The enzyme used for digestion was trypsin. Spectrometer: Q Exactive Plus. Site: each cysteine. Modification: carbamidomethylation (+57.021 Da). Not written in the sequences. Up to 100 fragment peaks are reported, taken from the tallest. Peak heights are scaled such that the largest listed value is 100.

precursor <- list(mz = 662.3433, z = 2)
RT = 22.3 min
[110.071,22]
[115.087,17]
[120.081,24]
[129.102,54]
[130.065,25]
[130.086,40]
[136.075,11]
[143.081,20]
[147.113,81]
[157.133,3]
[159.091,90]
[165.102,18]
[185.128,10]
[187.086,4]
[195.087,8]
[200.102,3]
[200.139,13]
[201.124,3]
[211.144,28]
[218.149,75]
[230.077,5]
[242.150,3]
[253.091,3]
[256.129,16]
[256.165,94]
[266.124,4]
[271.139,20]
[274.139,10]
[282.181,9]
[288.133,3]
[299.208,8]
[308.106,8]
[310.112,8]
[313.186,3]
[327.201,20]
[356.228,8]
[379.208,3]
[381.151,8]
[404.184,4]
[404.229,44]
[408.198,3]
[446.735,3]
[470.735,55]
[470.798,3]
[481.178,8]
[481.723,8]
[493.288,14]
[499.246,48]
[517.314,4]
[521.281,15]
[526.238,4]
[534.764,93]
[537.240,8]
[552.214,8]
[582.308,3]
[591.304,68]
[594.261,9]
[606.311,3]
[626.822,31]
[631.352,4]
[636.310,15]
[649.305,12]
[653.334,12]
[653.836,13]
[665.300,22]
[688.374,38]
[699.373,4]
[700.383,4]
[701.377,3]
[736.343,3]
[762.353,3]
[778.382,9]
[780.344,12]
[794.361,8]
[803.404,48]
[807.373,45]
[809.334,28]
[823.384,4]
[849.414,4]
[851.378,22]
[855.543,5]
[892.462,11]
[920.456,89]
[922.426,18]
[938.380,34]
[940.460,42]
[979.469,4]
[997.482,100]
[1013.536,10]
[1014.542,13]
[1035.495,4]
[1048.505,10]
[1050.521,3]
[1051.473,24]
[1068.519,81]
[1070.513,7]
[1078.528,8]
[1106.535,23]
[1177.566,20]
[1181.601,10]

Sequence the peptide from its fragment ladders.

Converting the precursor at m/z 662.3433 (2+) to neutral mass gives 1322.672 Da.

Take water plus a proton (19.018) as the start and read the y series from the C-terminus:
y1 147.113: +128.095 = K
y2 218.149: +71.036 = A
y3 404.229: +186.080 = W
y4 517.314: +113.085 = L/I
y5 631.352: +114.038 = N
y6 688.374: +57.022 = G
y7 803.404: +115.030 = D
y8 940.460: +137.056 = H
y9 997.482: +57.022 = G
y10 1068.519: +71.037 = A
y11 1181.601: +113.082 = L/I
From the last y ion up to MH+: 142.08 = a mass that would fit A + A

Starting from a proton (1.007), the b series reads from the N-terminus:
b2 143.081: +142.074 = a mass that would fit A + A
b3 256.165: +113.084 = L/I
b4 327.201: +71.036 = A
b6 521.281: +194.080 = a gap that could be G + H
b7 636.310: +115.029 = D
b9 807.373: +171.063 = a gap that could be G + N
b10 920.456: +113.083 = L/I
b11 1106.535: +186.079 = W
b12 1177.566: +71.031 = A
What remains between the final b ion and the whole peptide (MH+, less water)? 128.10 = K

These singly charged ions give only part of the sequence: [gap 142.074]LAGHDGNLWAK. Read L as L or I.

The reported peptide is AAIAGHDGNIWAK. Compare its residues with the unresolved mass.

142.074: AA, 142.074 by calculation
Whole peptide: calculated 1322.673 Da, measured 1322.672.

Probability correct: 99%
Peak identities: 110.071 = H immonium, 115.087 = a_2, 129.102 = y_1-18, 130.086 = y_1-17, 143.081 = b_2, 147.113 = y_1, 157.133 = AI-28 internal, 159.091 = W immonium, 185.128 = AI internal, 195.087 = GH internal, 200.139 = y_2-18, 201.124 = y_2-17, 218.149 = y_2, 242.150 = IAG internal, 253.091 = HD internal, 256.165 = b_3, 266.124 = AGH internal, 299.208 = a_4, 310.112 = GHD internal, 313.186 = AIAG internal, 327.201 = b_4, 379.208 = IAGH internal, 381.151 = AGHD internal, 404.229 = y_3, 470.735 = y_8^2, 493.288 = a_6, 499.246 = y_9^2, 517.314 = y_4, 521.281 = b_6, 534.764 = y_10^2, 591.304 = y_11^2, 626.822 = y_12^2, 631.352 = y_5, 636.310 = b_7, 653.334 = prec-18^2, 653.836 = prec-17^2, 688.374 = y_6, 803.404 = y_7, 807.373 = b_9, 892.462 = a_10, 920.456 = b_10, 940.460 = y_8, 979.469 = y_9-18, 997.482 = y_9, 1068.519 = y_10, 1106.535 = b_11, 1177.566 = b_12, 1181.601 = y_11